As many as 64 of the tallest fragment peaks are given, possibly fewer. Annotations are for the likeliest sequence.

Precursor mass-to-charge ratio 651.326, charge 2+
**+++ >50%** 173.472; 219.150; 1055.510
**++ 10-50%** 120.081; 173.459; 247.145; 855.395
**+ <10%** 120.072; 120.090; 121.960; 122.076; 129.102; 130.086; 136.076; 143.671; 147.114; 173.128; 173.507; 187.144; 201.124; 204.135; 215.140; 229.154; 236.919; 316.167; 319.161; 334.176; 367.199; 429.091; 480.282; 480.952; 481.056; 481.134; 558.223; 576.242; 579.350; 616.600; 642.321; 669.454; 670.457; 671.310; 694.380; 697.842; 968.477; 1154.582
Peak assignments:
120.081  imm(F)
129.102  y1-H2O+
130.086  y1-NH3+
136.076  imm(Y)
147.114  y1+
173.128  int SL-CO
201.124  int SL
204.135  y2+
219.150  a2+
247.145  b2+
316.167  b3-H2O+
334.176  b3+
367.199  y3+
480.282  y4+
579.350  y5+
642.321  prec-H2O++
694.380  y6+
855.395  y7+
968.477  y8+
1055.510  y9+
1154.582  y10+
Possible sequences:
  FVSLC(+58.01)DVLYGK [99%]
Modified residues: carboxymethylation on C5
Cleavages seen: 10 of 10
Observed mass: 1300.637 Da

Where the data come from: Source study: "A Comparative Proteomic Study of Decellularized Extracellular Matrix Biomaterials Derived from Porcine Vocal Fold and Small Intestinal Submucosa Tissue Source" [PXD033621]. Derived from Sus scrofa. Sample conditions: material: vocal fold; treatment: native (not decellularized). The protease used was trypsin. Instrument: Orbitrap Fusion.